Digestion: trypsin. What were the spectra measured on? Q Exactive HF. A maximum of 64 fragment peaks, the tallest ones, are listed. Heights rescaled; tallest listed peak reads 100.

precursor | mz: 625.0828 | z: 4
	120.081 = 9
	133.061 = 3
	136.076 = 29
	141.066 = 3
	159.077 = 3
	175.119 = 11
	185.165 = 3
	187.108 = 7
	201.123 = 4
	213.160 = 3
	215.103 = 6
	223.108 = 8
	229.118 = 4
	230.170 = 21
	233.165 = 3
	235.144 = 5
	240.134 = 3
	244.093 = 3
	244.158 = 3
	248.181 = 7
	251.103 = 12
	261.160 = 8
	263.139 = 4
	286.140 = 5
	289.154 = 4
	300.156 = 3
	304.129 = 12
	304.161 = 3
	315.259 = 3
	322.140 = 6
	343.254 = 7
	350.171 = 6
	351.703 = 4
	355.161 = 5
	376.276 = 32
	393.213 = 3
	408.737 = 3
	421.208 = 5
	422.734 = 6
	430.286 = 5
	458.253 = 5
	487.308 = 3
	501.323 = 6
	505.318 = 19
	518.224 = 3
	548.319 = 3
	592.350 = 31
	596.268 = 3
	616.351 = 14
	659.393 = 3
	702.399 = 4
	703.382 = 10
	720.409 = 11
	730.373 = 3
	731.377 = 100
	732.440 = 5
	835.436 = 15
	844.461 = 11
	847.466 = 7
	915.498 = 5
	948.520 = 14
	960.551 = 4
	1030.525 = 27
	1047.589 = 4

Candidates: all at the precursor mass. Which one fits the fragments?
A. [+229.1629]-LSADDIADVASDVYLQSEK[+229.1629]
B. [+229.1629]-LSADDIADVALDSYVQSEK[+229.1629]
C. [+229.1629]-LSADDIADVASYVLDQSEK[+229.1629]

Option C: [+229.1629]-LSADDIADVASYVLDQSEK[+229.1629].

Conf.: 0.99
What each peak is: 136.076: imm Y, 141.066: int(SA-H2O), 159.077: int(SA), 185.165: int(VL-CO), 187.108: int(DV-CO), 201.123: int(DI-CO), 213.160: int(VL), 215.103: int(DV), 223.108: int(SY-CO), 229.118: int(DI), 230.170: intact tag, 235.144: int(YV-CO), 244.093: int(DQ), 244.158: y2-H2O^2+, 251.103: int(SY), 263.139: int(YV), 286.140: int(ADV), 300.156: int(DIA), 304.129: int(ASY-H2O), 315.259: a1, 322.140: int(ASY), 343.254: b1, 350.171: int(SYV), 351.703: y4-H2O^2+, 376.276: y1, 421.208: int(VASY), 430.286: b2, 487.308: y2-H2O, 501.323: b3, 505.318: y2, 592.350: y3, 616.351: b4, 702.399: y4-H2O, 703.382: y4-NH3, 720.409: y4, 731.377: b5, 835.436: y5, 844.461: b6, 915.498: b7, 948.520: y6, 1030.525: b8, 1047.589: y7